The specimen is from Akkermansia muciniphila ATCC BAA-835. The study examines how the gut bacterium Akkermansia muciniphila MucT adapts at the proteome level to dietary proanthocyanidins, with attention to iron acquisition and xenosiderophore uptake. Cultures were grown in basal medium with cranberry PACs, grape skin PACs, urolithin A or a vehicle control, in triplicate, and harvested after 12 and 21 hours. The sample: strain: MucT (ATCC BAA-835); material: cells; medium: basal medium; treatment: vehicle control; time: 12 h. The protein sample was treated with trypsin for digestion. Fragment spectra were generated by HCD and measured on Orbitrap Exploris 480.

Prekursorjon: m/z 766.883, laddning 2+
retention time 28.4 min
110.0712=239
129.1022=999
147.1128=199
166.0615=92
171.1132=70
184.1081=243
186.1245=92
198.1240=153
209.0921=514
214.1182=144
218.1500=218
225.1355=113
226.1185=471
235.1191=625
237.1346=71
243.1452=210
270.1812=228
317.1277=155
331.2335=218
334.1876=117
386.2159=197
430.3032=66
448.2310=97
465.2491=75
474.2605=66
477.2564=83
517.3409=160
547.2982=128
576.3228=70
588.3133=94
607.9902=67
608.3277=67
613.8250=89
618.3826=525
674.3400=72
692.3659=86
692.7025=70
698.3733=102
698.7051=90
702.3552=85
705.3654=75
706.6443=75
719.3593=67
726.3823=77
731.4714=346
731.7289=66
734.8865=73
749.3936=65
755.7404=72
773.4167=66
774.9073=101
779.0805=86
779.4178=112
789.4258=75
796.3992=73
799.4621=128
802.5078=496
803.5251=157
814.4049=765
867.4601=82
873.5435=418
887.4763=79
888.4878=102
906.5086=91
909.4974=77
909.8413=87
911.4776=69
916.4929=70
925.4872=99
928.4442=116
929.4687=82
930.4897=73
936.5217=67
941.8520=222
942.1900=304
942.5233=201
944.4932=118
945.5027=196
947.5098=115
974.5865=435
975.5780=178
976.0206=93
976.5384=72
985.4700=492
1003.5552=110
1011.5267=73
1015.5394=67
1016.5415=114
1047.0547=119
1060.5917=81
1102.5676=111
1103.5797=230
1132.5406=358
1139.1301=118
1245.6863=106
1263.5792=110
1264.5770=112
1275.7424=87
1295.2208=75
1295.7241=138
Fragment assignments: 386.2159 y4, 588.3133 y6 +TT, 814.4049 y8 +PE, 928.4442 y9 +N, 985.4700 y10 +G, 1132.5406 y11 +F, 1263.5792 y12 +M, 171.1132 b2 +IG, 270.1812 b3 +V, 719.3593 b7, 796.3992 y8-H2O, 1264.5770 y12+i
ID: IGVMFGNPETTPGGR (very strong, 99%)
Mods: none | Elemental formula: C66H105N19O21S | Matched intensity: 16% | Cleavages seen: 8 of 14 | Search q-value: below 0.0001 | Source protein: Protein RecA (recA, B2UPW5) | Position in protein: 211-225 | Protein's organism: Akkermansia muciniphila | Neutral mass: 1531.751 Da | Residues the ladder does not order: I1-G2, P8-E9, P12-R15
Probable co-eluting peptide: NKPHVNVGTIGHVDHGKTSLTAAITSVLAK, charge 4, m/z 767.18; its peaks: 147.1128 y1, 218.1500 y2, 243.1452 b2, 331.2335 y3, 430.3032 y4, 477.2564 b4, 576.3228 b5, 618.3826 y6, 731.4714 y7, 802.5078 y8, 873.5435 y9, 947.5098 b9, 974.5865 y10, 1060.5917 b10